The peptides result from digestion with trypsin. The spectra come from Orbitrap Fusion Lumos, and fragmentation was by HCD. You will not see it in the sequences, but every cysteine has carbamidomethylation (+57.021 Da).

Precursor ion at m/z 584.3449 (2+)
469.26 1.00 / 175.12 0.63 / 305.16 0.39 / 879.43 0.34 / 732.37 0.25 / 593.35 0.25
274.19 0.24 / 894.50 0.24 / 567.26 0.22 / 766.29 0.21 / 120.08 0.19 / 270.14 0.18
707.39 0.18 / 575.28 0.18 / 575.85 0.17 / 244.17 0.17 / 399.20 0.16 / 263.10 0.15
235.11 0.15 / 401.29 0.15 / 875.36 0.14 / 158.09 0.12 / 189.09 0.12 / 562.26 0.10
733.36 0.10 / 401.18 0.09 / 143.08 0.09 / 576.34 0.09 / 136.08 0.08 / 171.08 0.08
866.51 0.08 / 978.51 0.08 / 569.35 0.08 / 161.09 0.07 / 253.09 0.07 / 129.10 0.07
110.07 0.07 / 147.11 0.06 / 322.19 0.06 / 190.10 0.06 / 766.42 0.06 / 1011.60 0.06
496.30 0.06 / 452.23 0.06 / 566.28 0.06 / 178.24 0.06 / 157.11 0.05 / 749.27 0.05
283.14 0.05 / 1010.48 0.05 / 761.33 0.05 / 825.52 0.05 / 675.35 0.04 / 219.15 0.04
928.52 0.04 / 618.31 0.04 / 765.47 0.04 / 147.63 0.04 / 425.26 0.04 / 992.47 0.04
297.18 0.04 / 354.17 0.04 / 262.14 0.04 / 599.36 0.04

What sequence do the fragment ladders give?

Neutral mass 1166.675 Da (precursor m/z 584.3449, 2+).

y series | from C-terminus | start H2O + H+ (19.018):
y1 175.12: +156.10 = R
y2 274.19: +99.07 = V
y 599.36: +325.17 = an unresolved gap
y 825.52: +226.16 = a gap consistent with L/I + L/I
y 1011.60: +186.08 = a gap that fits W, or A + D, or E + G (order open)
Step from the final y ion to the whole peptide (MH+): 156.08 = R

From a start of one proton (1.007), the b ions read from the N-terminal end:
b 569.35: +568.34 = an unresolved gap
b 765.47: +196.12 = a gap that fits P + V (order open)
b 894.50: +129.03 = E
Step from the last b ion to MH+ less water: 255.17 = a gap that fits R + V (order open)

These steps get as far as R{186.08}{226.16}{196.12}EVR, leaving the gaps open.

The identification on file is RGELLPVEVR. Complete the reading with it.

- GE: calculated 186.064, observed 186.08
- LL: calculated 226.168, observed 226.16
- PV: calculated 196.121, observed 196.12
Whole peptide: calculated 1166.677 Da, measured 1166.675.

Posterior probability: 99%
Fragment assignments: 175.12 [y1] | 274.19 [y2] | 894.50 [b8] | 158.09 [y1-NH3] | 866.51 [a8] | 569.35 [b5] | 1011.60 [y9] | 157.11 [y1-H2O] | 825.52 [y7] | 765.47 [b7] | 599.36 [y5]
Further peaks fit a co-eluting peptide: STVFGLYHDK (2+), giving 147.11 [y1] | 189.09 [b2] | 262.14 [y2] | 399.20 [y3] | 562.26 [y4] | 675.35 [y5] | 732.37 [y6] | 978.51 [y8]